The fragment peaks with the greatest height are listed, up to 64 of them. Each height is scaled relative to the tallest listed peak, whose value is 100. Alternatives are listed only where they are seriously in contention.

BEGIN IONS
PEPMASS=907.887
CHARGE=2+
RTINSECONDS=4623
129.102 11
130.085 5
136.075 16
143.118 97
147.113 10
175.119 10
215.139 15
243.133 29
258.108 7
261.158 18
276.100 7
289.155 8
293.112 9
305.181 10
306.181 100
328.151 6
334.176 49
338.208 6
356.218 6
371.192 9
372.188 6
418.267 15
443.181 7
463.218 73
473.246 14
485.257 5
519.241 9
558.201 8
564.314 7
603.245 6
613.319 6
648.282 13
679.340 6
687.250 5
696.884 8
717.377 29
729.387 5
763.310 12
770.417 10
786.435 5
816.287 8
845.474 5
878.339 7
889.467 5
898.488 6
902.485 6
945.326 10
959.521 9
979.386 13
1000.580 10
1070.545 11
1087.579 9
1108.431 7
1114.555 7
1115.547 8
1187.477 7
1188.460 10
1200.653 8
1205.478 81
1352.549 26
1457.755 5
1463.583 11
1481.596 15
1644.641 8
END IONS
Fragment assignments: y1 (147.11); y2 (261.16); y4 (519.24); y5 (648.28); y6 (763.31); y7 (878.34); y8 (979.39); y9 (1108.43); y10 (1205.48); y10^2 (603.25); y11 (1352.55); y12 (1481.60); y13 (1644.64); b2 (334.18); b3 (463.22); y1-H2O (129.10); y1-NH3 (130.09); y3-H2O (372.19); y10-H2O (1187.48); y10-NH3 (1188.46); y12-H2O (1463.58); a1 (143.12); a2 (306.18); int. YE (293.11); int. PET (328.15); int. PETD (443.18); int. PETDD (558.20); int. PETDDE (687.25); Imm-Y (136.08)
Sequence: (cam)-IYEFPETDDEEENK [0.80] or anything else [0.20]

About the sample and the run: Sample origin: Mus musculus. Digestion protease: trypsin. Fragmentation was carried out by HCD, with Q Exactive Plus as the instrument.